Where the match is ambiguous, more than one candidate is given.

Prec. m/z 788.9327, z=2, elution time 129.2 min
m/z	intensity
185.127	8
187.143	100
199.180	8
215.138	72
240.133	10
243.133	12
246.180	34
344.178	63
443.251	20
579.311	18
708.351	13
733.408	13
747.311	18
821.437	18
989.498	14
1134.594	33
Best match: TIEVGQKLQ[Deamidated]GFEVK
Match confidence: 98%
Mods: deamidation on Q9 | Mass error: +0.0 ppm | Share of listed intensity explained: 77% | Bonds covered: 7 of 13 | Precursor neutral mass: 1575.851 Da
Peak annotations:
- y2, 246.180
- y5, 579.311
- y6, 708.351
- y7, 821.437
- b2, 215.138
- b3, 344.178
- b4, 443.251
- a2, 187.143
- IE internal, 243.133

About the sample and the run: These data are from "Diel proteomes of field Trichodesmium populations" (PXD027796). The sample: organism: Trichodesmium; material: colonies of mixed morphology; setting: open ocean surface, subtropical Atlantic; extract: SDS protein extract, tryptic digest. Digestion of the proteins employed trypsin. The mass spectrometer was Q Exactive HF.